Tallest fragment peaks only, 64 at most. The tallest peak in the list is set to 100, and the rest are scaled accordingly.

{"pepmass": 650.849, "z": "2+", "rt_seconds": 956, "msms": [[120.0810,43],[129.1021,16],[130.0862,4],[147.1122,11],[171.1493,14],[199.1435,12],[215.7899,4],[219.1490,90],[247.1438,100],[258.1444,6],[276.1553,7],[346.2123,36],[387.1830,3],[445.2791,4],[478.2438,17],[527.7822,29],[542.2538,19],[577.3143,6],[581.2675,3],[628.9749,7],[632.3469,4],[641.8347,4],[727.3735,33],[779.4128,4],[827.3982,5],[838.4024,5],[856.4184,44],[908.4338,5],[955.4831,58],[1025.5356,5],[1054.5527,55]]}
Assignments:
- y1 +K, 147.1122
- y2 +E, 276.1553
- y4 +HE, 542.2538
- y6 +GK, 727.3735
- y7 +E, 856.4184
- y8 +V, 955.4831
- y8(2+), 478.2438
- y9 +V, 1054.5527
- y9(2+), 527.7822
- y10(2+) +V, 577.3143
- b2 +FV, 247.1438
- b3 +V, 346.2123
- b4 +V, 445.2791
- b9, 1025.5356
- y1-H2O, 129.1021
- y1-NH3, 130.0862
- y2-H2O, 258.1444
- y3-H2O, 387.1830
- y7-H2O, 838.4024
- a2, 219.1490
- prec-H2O(2+), 641.8347
- internal VV-CO, 171.1493
- internal VV, 199.1435
- F immonium, 120.0810
Likeliest peptide: FVVVEGKHEEK [0.99]
Calculated mass: 1299.6823 Da | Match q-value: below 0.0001 | Protein match: SHSP domain-containing protein (100118094, A0A7M7TCA2)

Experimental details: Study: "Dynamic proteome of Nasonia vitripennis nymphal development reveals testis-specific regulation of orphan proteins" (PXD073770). Derived from Nasonia vitripennis. Digestion was done with trypsin. Acquisition was done on Q Exactive HF.